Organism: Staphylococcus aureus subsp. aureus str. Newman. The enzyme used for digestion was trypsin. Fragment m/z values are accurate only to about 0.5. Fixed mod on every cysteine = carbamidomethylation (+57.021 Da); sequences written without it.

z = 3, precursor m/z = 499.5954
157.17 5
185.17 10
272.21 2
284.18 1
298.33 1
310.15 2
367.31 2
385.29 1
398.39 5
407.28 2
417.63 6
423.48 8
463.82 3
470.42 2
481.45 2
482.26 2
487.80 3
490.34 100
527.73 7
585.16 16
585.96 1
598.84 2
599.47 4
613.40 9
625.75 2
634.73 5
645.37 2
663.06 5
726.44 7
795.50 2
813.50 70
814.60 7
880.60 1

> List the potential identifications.
1. EVVDGYK[+8.0142]VEGDLR[+10.0083]: confident

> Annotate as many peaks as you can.
490.34 -> y8-H2O++, 585.16 -> y10++, 185.17 -> y1, 527.73 -> y9++, 634.73 -> y11++, 599.47 -> y5, 470.42 -> y4, 310.15 -> b3-H2O

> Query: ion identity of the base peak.
For m/z 490.34, the assignment is y8-H2O++: the last 8 residues (YKVEGDLR), charge 2+ after loss of water.

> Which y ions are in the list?
y1, y4, y5, y9, y10 and y11.

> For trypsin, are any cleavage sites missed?
The peptide contains none.